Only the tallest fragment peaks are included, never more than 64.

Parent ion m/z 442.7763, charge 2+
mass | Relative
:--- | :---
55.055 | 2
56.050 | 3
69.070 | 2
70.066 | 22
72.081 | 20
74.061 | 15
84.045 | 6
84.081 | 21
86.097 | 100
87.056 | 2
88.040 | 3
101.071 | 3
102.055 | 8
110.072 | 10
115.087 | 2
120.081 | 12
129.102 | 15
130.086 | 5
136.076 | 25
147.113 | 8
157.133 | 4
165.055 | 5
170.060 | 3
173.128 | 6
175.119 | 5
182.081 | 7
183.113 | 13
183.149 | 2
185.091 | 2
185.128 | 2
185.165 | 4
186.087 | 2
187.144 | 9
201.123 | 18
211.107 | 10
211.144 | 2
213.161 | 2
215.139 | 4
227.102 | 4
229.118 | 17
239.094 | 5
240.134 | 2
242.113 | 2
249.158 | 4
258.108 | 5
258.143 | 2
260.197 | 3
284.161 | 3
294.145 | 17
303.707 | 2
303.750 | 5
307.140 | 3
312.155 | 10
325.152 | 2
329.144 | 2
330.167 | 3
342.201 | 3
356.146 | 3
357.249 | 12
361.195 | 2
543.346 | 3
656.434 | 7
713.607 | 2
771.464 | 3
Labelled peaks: 147.113 = y1+, 260.197 = y2+, 357.249 = y3+, 543.346 = y5+, 656.434 = y6+, 771.464 = y7+, 229.118 = b2+, 342.201 = b3+, 129.102 = y1-H2O+, 130.086 = y1-NH3+, 211.107 = b2-H2O+, 201.123 = a2+, 183.149 = internal-PL-CO, 185.091 = internal-SP, 185.165 = internal-LV-CO, 211.144 = internal-PL, 213.161 = internal-LV, 284.161 = internal-VSP, 70.066 = P immonium, 72.081 = V immonium, 84.081 = K-NH3 immonium, 86.097 = L/I immonium, 88.040 = D immonium
Sequence: LDLVSPLK (prob. 0.99)
Molecular formula: C41H73N9O12 | Calculated monoisotopic mass: 883.5379 Da | Precursor error: +0.2 ppm | Share of listed intensity explained: 56% | Bond coverage: 6 of 7 | Protein: Exodeoxyribonuclease 7 large subunit (xseA, A0ABM9MQI0) | Residues: 370-377 | Taxon: Fructobacillus tropaeoli | Residues the ladder does not order: V4-S5

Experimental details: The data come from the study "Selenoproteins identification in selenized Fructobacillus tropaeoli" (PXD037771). Source organism: Fructobacillus tropaeoli. Recorded for this sample: strain: CRL 2034; material: cell-free extract; medium: MRSf; time: 24 h growth; extract: size-exclusion chromatography selenium peak fraction, trypsin digest. Proteins were proteolysed with trypsin. Acquisition details: instrument Q Exactive HF, fragmentation HCD.